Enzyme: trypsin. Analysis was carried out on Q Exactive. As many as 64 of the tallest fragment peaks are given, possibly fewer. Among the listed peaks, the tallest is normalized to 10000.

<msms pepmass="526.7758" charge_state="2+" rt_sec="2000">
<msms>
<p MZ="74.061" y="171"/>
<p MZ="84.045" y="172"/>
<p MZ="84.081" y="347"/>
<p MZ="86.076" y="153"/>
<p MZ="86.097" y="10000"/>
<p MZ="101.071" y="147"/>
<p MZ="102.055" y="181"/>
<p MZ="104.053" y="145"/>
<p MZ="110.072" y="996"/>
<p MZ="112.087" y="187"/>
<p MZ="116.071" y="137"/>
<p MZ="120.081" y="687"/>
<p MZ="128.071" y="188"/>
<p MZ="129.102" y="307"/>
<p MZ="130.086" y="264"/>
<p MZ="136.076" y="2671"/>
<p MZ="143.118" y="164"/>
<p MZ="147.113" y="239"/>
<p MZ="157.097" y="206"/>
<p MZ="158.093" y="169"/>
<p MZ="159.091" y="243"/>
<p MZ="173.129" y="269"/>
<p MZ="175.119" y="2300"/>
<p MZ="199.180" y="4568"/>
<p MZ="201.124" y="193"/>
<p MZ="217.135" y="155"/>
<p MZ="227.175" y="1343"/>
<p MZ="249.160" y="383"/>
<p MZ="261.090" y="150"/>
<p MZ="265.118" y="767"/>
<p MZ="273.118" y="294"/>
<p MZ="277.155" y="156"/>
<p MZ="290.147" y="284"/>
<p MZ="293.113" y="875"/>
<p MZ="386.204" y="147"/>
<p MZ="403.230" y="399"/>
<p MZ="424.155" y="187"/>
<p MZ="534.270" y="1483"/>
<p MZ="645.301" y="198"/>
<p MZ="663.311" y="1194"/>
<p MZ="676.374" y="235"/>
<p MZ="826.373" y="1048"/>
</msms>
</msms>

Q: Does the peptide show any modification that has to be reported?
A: None to report.

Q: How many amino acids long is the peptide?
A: 8 residues.

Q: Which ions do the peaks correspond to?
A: 86.097 immonium L/I; 199.180 a2; 136.076 immonium Y; 175.119 y1; 534.270 y4; 227.175 b2; 663.311 y5; 826.373 y6; 293.113 internal YE; 265.118 internal YE-28; 403.230 y3; 249.160 internal LY-28; 273.118 y2-17; 290.147 y2; 645.301 y5-18; 112.087 immonium R-17; 424.155 internal YEM; 102.055 immonium E; 84.045 immonium E-18; 158.093 y1-17; 277.155 internal LY; 261.090 internal EM; 386.204 y3-17; 104.053 immonium M

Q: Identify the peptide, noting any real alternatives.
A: LLYEMIDR
Probability correct: 99%